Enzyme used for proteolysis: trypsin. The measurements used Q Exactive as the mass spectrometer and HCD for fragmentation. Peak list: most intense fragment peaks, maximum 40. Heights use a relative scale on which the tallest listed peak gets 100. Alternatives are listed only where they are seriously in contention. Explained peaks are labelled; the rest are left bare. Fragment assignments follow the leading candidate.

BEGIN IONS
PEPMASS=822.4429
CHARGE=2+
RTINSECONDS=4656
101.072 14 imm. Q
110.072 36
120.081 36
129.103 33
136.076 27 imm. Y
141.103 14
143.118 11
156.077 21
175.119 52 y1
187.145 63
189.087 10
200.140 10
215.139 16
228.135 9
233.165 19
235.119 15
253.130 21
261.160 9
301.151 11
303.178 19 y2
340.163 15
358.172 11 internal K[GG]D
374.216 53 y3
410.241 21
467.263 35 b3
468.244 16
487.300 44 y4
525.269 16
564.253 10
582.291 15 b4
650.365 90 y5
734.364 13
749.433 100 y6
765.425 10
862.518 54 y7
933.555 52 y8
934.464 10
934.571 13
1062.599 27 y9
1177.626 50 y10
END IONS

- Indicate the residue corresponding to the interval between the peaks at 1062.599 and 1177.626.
  The gap comes to 115.027. The residue that fits is aspartate (D), residue mass 115.027.

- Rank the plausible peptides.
  [Gln->pyro-Glu]-QLK[GG]DEAIVYLAQR
Reliability: confident

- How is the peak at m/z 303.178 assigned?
  The peak at m/z 303.178 comes from y2, that is, the last 2 residues (QR), charge 1+.